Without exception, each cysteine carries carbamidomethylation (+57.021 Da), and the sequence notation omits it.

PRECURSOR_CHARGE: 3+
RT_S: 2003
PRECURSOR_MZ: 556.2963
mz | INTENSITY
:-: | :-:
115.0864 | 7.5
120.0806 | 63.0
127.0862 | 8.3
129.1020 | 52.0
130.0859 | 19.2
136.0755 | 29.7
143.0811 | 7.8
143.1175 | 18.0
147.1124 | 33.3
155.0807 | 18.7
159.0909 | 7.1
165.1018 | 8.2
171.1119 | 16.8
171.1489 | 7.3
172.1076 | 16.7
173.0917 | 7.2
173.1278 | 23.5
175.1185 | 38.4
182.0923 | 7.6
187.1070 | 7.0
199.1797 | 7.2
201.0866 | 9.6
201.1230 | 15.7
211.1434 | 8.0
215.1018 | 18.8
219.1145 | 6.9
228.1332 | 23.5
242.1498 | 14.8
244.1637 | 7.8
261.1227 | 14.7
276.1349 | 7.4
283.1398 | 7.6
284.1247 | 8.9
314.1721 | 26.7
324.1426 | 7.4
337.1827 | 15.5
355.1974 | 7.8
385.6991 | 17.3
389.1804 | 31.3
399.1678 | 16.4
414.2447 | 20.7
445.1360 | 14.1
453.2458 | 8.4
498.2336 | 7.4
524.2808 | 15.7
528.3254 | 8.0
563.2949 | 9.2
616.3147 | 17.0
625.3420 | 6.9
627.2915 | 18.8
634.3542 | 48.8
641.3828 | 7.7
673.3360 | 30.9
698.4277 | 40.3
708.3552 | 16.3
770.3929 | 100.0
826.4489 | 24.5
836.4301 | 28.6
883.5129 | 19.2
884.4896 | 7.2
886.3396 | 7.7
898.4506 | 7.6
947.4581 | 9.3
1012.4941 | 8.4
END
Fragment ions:
175.1185 y1 +R
673.3360 y5
770.3929 y6 +P
385.6991 y6 2+
898.4506 y7 +Q
1012.4941 y8 +N
563.2949 y9 2+ +L
498.2336 y8-NH3 2+
182.0923 b2-H2O
283.1398 b3-H2O
284.1247 b3-NH3
453.2458 b5-H2O
524.2808 b6-H2O
172.1076 a2
242.1498 VAA internal
136.0755 Y immonium
Proposed peptide: QATVAALNQPPHYTR 90%
PTMs: none
Precursor error: +5.0 ppm
Bond coverage: 6 of 14
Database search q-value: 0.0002
Protein match: Uncharacterized protein (PANT1444_LOCUS7512, A0A7S0EE06)
Species: Phaeocystis antarctica
Observed mass: 1665.867 Da

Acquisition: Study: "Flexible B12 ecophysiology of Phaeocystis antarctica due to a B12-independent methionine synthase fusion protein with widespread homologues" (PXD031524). In terms of species, the sample is from Phaeocystis antarctica. Enzyme used for proteolysis: trypsin. The measurements were made on Q Exactive.